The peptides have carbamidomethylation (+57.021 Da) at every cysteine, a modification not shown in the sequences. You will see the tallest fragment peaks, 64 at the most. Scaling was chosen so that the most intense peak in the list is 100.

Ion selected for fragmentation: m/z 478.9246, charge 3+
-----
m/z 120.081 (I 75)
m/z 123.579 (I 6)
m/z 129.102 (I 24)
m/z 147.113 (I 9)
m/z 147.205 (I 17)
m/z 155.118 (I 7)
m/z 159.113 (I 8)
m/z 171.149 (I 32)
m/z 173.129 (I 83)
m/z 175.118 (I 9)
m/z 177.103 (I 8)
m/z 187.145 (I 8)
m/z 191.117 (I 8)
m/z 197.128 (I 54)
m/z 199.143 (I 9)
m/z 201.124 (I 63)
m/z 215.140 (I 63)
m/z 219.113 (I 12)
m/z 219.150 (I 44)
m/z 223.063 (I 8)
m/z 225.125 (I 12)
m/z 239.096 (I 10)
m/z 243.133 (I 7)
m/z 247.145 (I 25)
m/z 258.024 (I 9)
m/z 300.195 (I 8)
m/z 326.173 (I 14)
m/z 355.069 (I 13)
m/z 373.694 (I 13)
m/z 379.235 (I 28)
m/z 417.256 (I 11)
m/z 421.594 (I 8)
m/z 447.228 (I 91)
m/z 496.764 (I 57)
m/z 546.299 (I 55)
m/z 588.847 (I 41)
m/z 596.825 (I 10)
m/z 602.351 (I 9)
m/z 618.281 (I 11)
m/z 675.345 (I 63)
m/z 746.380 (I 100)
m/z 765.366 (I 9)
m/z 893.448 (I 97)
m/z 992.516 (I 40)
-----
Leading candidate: ELTVVFAEENRK (prob. 99%)
Calculated mass: 1433.7514 Da; Precursor mass error: +0.4 ppm; Backbone bonds with an ion: 8 of 11; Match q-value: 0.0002; Observed mass: 1433.752 Da
Assigned peaks:
  147.113 y1
  417.256 y3
  546.299 y4
  675.345 y5
  746.380 y6
  373.694 y6++
  893.448 y7
  447.228 y7++
  992.516 y8
  496.764 y8++
  596.825 y10++
  243.133 b2
  129.102 y1-H2O
  225.125 b2-H2O
  326.173 b3-H2O
  215.140 a2
  171.149 int. VV-CO
  173.129 int. TV-CO
  191.117 int. FA-CO
  199.143 int. VV
  201.124 int. TV
  219.113 int. FA
  219.150 int. VF-CO
  247.145 int. VF
  120.081 immonium F

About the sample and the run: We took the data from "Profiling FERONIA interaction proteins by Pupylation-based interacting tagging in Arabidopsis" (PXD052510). The sample originates from Arabidopsis thaliana. Anti-FLAG immunoprecipitation of pupylated proteins, SDS-PAGE, in-gel trypsin digestion, C18 tip cleanup; Easy-nLC 1200 C18 42-min gradient, Orbitrap Fusion Lumos DDA, label-free quantification in Proteome Discoverer 2.2. The sample: strain: Col-0; extract: anti-FLAG immunoprecipitation of pupylated proteins. Enzyme used for proteolysis: trypsin. Measured on Orbitrap Fusion Lumos (HCD).